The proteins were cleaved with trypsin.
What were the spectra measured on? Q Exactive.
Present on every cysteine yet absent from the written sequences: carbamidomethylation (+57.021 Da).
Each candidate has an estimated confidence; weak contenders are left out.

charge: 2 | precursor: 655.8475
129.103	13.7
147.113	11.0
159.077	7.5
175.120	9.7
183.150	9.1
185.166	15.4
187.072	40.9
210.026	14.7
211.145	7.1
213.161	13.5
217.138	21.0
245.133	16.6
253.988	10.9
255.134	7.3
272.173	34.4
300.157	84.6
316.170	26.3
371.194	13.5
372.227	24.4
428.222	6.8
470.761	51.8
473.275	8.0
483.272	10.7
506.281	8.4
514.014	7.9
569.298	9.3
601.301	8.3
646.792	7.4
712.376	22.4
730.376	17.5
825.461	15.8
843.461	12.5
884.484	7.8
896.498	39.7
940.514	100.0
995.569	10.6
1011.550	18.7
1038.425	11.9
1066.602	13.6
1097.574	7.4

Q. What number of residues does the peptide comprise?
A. 12 residues in total.

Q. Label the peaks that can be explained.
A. 129.103 y1-H2O, 147.113 y1, 159.077 a2, 183.150 internal-PL-CO, 187.072 b2, 211.145 internal-PL, 300.157 b3, 371.194 b4, 372.227 y3, 470.761 y8++, 473.275 y4, 506.281 y9++, 569.298 internal-PLEQT, 730.376 y6, 843.461 y7, 940.514 y8, 1011.550 y9

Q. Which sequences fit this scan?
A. DALAPLEQTPQK (0.90)

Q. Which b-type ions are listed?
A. b2, b3 and b4.